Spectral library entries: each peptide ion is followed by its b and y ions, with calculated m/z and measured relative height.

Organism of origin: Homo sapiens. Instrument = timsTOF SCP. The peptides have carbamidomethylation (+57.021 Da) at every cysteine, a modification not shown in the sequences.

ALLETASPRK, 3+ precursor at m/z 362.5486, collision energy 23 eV
(303.214,25) (y2);
(330.195,41) (y6^2+);
(394.717,80) (y7^2+);
(451.259,100) (y8^2+);
(507.801,44) (y9^2+);
(659.383,24) (y6)

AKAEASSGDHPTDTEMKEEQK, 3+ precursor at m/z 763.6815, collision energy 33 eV
(400.219,100) (b4);
(471.256,43) (b5);
(477.717,50) (b10^2+);
(558.288,47) (b6);
(576.768,68) (b12^2+);
(668.308,65) (y11^2+);
(792.392,43) (y6);
(945.413,6) (y17^2+);
(954.428,37) (b10);
(1045.453,81) (y19^2+);
(1238.557,39) (y10)

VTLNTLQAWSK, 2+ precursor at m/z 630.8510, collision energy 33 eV
(420.224,66) (y3);
(428.250,38) (b4);
(491.261,22) (y4);
(619.320,50) (y5);
(732.404,46) (y6);
(770.441,76) (b7);
(833.452,89) (y7);
(841.478,48) (b8);
(947.495,100) (y8);
(1060.579,23) (y9)

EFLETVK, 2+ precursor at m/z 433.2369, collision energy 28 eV
(246.181,37) (y2);
(347.229,20) (y3);
(390.202,26) (b3);
(476.271,100) (y4);
(589.356,84) (y5);
(736.424,33) (y6)

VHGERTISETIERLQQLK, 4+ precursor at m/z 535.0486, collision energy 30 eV
(212.103,52) (b4^2+);
(237.135,48) (b2);
(260.197,31) (y2);
(393.253,61) (y6^2+);
(397.219,77) (b7^2+);
(423.199,38) (b4);
(440.735,55) (b8^2+);
(555.781,52) (b10^2+);
(564.840,55) (y9^2+);
(629.398,39) (y5);
(672.878,64) (y11^2+);
(676.844,51) (b12^2+);
(680.347,100) (b6);
(779.944,58) (y13^2+);
(793.432,5) (b7);
(875.466,49) (b15^2+);
(914.542,22) (y7);
(951.026,41) (y16^2+);
(1009.506,5) (b9)